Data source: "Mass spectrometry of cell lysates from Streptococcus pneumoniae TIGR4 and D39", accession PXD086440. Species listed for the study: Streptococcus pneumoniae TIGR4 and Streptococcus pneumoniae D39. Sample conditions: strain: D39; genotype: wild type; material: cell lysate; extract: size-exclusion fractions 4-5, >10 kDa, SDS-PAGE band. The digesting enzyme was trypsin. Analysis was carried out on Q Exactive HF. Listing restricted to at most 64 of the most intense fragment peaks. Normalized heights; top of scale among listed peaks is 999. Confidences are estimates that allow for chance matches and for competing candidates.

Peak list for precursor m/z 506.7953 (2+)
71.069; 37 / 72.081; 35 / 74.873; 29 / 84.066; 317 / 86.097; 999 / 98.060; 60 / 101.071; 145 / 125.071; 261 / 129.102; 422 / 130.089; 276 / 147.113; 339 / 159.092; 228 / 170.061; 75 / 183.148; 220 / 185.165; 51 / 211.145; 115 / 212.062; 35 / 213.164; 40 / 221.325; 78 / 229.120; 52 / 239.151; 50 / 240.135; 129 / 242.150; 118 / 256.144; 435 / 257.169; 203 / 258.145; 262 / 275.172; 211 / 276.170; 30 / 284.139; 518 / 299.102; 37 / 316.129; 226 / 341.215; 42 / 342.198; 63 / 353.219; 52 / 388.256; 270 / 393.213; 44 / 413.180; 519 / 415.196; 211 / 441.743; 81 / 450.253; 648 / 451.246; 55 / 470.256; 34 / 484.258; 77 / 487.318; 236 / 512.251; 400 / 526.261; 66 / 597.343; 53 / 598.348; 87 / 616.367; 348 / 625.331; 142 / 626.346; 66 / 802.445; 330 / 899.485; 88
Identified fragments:
72.081,imm V
86.097,imm L/I
101.071,imm Q
129.102,y_1-H2O
147.113,y_1
159.092,imm W
183.148,a_2
211.145,b_2
229.120,internal EV
242.150,internal LQ
256.144,internal PW-CO
258.145,y_2-NH3
275.172,y_2
284.139,internal PW
316.129,internal WE
388.256,y_3
393.213,y_6-NH3 2+
413.180,internal PWE
415.196,internal WEV
441.743,y_7-NH3 2+
450.253,y_7 2+
487.318,y_4
512.251,internal PWEV
526.261,b_4
597.343,a_5
598.348,y_5-H2O
616.367,y_5
625.331,b_5
802.445,y_6
899.485,y_7
Candidate: IPWEVLQK [0.99]
Molecular formula: C49H77N11O12
Calculated mass: 1011.5753 Da
Precursor mass error: +0.7 ppm
Share of listed intensity explained: 79%
From protein: GMP synthase [glutamine-hydrolyzing] (guaA, Q04JQ8)
Protein positions: 483-490
Neutral mass: 1011.576 Da